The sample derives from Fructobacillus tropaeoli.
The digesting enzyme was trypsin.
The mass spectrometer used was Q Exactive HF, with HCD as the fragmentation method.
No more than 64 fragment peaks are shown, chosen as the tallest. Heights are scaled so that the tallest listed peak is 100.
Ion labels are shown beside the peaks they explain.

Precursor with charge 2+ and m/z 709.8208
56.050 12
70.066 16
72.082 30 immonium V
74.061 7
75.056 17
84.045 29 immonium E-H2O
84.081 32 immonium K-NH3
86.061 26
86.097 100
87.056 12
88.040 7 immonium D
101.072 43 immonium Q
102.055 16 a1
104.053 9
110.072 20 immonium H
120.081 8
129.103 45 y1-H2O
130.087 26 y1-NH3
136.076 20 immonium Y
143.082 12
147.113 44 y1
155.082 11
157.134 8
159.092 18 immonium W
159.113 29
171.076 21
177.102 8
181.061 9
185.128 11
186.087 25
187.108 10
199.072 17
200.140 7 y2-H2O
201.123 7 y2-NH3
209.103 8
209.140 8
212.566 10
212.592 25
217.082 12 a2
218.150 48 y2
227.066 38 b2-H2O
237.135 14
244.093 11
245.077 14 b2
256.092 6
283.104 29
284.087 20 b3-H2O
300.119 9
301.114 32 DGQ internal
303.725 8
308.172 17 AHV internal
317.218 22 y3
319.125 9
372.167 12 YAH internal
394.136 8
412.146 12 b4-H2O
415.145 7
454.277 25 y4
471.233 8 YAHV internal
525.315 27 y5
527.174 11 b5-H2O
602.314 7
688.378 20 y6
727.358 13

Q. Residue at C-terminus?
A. The residue is lysine (K).

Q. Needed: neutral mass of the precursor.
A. That works out to 1417.627 Da: (m/z − 1.00728) × 2.

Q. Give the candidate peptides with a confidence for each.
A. EDGQDWYAHVAK, probability 0.99

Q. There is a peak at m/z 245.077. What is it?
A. The m/z 245.077 peak is b2, meaning the first 2 residues (ED), charge 1+.

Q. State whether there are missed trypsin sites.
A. The peptide contains none.